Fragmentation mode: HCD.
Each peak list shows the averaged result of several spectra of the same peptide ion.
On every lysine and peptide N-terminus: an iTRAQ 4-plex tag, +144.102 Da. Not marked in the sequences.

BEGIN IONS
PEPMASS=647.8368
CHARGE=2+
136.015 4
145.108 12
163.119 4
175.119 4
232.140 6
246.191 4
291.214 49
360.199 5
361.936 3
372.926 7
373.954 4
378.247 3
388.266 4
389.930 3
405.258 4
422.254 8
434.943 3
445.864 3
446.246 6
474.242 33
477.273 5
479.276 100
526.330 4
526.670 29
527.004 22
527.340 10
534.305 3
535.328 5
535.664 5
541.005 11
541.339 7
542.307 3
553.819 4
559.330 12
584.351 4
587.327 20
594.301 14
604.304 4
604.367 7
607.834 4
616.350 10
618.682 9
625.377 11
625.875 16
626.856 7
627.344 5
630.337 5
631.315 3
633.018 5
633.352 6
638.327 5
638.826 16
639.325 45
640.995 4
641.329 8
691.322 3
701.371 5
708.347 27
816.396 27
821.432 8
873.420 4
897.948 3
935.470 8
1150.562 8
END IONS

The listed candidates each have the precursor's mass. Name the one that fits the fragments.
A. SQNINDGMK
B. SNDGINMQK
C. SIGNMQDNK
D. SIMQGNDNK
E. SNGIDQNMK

A, SQNINDGMK. Matching b and y ions: 14 for A, 3 for B, 3 for C, 5 for D and 5 for E.

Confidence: near certain
Ion assignments:
| m/z | ion |
|---|---|
| 479.276 | y3 |
| 291.214 | y1 |
| 639.325 | p-17(2+) |
| 474.242 | b3 |
| 708.347 | y5 |
| 816.396 | b6 |
| 587.327 | b4 |
| 638.826 | p-18(2+) |
| 594.301 | y4 |
| 559.330 | a4 |
| 145.108 | cleaved tag |
| 821.432 | y6 |
| 422.254 | y2 |
| 935.470 | y7 |
| 446.246 | a3 |
| 232.140 | b1 |
| 701.371 | b5 |
| 360.199 | b2 |
| 873.420 | b7 |
| 691.322 | y5-17 |